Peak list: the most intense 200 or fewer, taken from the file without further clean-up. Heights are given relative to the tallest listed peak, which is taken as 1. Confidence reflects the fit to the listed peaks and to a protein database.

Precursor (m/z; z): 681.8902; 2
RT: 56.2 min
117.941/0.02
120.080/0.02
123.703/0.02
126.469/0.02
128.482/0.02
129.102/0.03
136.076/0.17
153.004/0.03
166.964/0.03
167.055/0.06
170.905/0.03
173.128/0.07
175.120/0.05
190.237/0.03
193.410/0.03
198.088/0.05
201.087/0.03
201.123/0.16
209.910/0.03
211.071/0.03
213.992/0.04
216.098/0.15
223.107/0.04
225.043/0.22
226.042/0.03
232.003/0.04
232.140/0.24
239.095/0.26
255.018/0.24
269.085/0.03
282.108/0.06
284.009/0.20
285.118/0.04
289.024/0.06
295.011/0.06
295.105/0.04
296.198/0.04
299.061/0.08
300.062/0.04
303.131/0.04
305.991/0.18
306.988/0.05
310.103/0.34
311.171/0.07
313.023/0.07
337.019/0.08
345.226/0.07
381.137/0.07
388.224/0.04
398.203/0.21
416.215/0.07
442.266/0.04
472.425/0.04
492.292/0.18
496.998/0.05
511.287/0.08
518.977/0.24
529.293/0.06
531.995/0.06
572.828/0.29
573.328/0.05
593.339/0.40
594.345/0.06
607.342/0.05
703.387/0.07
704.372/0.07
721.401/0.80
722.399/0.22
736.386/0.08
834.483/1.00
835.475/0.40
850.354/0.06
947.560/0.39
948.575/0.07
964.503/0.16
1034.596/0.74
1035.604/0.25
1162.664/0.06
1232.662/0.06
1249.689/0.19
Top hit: ISQSLLQTFIGR (0.99)
PTMs: none
Calculated mass: 1361.7667 Da
Mass error: -0.6 ppm
Taxon: Homo sapiens
Order not shown by the fragments: none
Interpreted peaks: y1 +R (175.120), y2 +G (232.140), y3 +I (345.226), y4 +F (492.292), y5 +T (593.339), y6 +Q (721.401), y7 +L (834.483), y8 +L (947.560), y9 +S (1034.596), y10 +Q (1162.664), y11 +S (1249.689), b2 +IS (201.123), b4 +QS (416.215), b5 +L (529.293), y6-H2O (703.387), y6-NH3 (704.372), y10-H2O²⁺ (572.828), y11-NH3 (1232.662), b3-H2O (311.171), b4-H2O (398.203), b5-H2O (511.287), a2 (173.128), int(SQ-H2O) (198.088), int(SQ) (216.098), int(SQS-H2O) (285.118), int(SQS) (303.131), int(QSLL) (442.266), F immonium (120.080), y10-H2O²⁺ 13C (573.328), y5 13C (594.345), y6 13C (722.399), y9 13C (1035.604)

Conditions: Source organism: Homo sapiens. Peptide fragmentation: HCD.